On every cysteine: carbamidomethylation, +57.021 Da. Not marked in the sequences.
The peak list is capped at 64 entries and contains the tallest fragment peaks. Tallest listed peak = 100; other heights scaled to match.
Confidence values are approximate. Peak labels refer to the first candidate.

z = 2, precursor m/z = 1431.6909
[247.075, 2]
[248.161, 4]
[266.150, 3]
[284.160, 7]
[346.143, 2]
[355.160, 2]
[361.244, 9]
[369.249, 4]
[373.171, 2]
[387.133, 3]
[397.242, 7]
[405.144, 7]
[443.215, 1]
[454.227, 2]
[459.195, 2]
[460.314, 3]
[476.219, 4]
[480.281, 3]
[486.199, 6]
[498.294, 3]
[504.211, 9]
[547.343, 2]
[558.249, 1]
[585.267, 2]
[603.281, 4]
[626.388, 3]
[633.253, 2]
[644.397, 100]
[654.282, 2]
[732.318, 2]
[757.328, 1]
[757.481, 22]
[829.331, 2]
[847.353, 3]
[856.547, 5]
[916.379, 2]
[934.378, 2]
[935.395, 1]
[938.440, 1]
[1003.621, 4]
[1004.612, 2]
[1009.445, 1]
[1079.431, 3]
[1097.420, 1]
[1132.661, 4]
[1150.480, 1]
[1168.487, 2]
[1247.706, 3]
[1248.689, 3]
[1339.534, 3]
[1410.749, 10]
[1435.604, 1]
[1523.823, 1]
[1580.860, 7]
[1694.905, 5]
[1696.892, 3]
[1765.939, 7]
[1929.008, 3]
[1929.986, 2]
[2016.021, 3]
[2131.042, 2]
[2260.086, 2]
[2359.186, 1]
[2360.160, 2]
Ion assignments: 248.161 (y2); 361.244 (y3); 460.314 (y4); 547.343 (y5); 644.397 (y6); 757.481 (y7); 856.547 (y8); 1003.621 (y9); 1132.661 (y10); 1247.706 (y11); 1410.749 (y12); 1523.823 (y13); 1580.860 (y14); 1694.905 (y15); 1765.939 (y16); 1929.008 (y17); 2016.021 (y18); 2131.042 (y19); 2260.086 (y20); 2359.186 (y21); 405.144 (b4); 504.211 (b5); 603.281 (b6); 732.318 (b7); 847.353 (b8); 934.378 (b9); 1168.487 (b11); 1339.534 (b13); 626.388 (y6-H2O); 387.133 (b4-H2O); 486.199 (b5-H2O); 585.267 (b6-H2O); 829.331 (b8-H2O); 916.379 (b9-H2O); 1079.431 (b10-H2O); 1150.480 (b11-H2O); 1435.604 (b14-NH3); 476.219 (a5); 247.075 (MD internal); 266.150 (PSV-H2O internal); 284.160 (PSV internal); 346.143 (MDV internal); 397.242 (VIPS internal); 443.215 (DVVE internal); 498.294 (PSVIT internal)
Candidate peptides:
1) SAMDVVEDSYANGIYDEFVIPSVITK [0.99]
Calculated mass: 2861.3681 Da
Intensity explained: 88%
Backbone bonds with an ion: 21 of 25
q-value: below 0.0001
From protein: 2,3-bisphosphoglycerate-independent phosphoglycerate mutase (gpmI, A0ABN3ZDW6)
Location: 215-240
Observed mass: 2861.367 Da

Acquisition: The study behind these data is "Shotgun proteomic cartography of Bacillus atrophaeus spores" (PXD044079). Organism(s): Bacillus atrophaeus ATCC 9372. Experimental condition: strain: ATCC 9372; material: spores; extract: SDS-PAGE single band, trypsin digest. Proteins were digested with trypsin. Spectra from Q Exactive HF.